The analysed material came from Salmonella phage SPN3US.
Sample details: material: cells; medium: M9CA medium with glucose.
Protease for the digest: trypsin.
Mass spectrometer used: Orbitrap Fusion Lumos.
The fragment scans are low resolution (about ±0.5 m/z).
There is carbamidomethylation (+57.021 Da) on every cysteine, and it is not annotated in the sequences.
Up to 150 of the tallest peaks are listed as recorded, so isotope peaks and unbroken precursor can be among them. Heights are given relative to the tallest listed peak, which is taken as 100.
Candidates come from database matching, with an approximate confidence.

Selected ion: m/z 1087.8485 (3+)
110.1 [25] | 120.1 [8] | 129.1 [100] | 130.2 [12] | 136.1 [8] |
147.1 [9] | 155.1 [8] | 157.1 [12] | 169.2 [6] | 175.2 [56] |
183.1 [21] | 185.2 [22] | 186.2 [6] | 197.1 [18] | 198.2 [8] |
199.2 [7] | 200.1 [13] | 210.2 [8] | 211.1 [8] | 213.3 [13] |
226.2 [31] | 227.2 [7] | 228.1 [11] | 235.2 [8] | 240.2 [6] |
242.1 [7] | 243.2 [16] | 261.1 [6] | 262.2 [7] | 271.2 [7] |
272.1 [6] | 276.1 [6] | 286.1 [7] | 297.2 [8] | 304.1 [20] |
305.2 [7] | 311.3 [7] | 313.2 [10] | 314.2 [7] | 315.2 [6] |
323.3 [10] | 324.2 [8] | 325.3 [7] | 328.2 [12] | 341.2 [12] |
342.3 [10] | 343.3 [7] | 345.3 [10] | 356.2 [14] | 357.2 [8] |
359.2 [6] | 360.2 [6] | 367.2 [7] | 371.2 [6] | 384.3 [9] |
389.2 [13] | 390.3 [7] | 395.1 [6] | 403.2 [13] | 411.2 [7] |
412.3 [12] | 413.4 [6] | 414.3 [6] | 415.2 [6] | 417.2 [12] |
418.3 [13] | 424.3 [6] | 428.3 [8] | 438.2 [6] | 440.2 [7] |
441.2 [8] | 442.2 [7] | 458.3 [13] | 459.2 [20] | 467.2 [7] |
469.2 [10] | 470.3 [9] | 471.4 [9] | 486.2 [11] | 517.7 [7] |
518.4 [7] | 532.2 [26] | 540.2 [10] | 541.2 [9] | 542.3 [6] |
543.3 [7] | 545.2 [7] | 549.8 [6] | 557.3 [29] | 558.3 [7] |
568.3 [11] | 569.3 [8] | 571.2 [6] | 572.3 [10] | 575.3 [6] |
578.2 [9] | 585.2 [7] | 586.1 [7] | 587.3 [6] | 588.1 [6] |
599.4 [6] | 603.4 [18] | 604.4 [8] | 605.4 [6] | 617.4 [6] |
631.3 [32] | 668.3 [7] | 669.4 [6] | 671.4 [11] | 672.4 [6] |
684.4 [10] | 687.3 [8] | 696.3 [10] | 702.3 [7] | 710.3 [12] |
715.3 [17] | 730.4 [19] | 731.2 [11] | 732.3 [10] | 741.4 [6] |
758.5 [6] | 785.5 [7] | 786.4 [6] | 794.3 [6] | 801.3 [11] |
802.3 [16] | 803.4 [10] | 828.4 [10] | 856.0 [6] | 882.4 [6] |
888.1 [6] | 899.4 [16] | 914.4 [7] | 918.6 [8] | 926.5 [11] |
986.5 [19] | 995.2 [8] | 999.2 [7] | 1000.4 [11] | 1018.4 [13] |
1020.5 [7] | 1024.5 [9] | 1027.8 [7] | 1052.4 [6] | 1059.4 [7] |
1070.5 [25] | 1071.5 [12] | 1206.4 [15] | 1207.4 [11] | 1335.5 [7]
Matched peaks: y1 (175.2), y2 (304.1), y3 (417.2), y4 (603.4), y6 (802.3), y8 (1018.4), y10 (1206.4), y15++ (926.5), b2 (228.1), b3 (341.2), b4 (412.3), b5 (469.2), b7 (696.3), y1-H2O (157.1), y2-H2O (286.1), y8-H2O (1000.4), b2-H2O (210.2), b3-H2O (323.3), b5-H2O++ (226.2), a2 (200.1), a3 (313.2), immonium H (110.1), immonium F (120.1), immonium Y (136.1), y4 M+1 (604.4), y6 M+1 (803.4), y10 M+1 (1207.4)
First choice: KVLAGNLFGEEDHPQYEQGMSEAQWIER
Estimated probability: 99%
Formula: C143H213N39O47S; Calculated monoisotopic mass: 3260.5197 Da; Mass error: +1.2 ppm; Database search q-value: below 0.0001; Species: Salmonella phage; Observed mass: 3260.524 Da; Order not fixed by the main ion series: K1-V2, N6-L7, F8-H13, P14-Q18, G19-M20, S21-E22, A23-Q24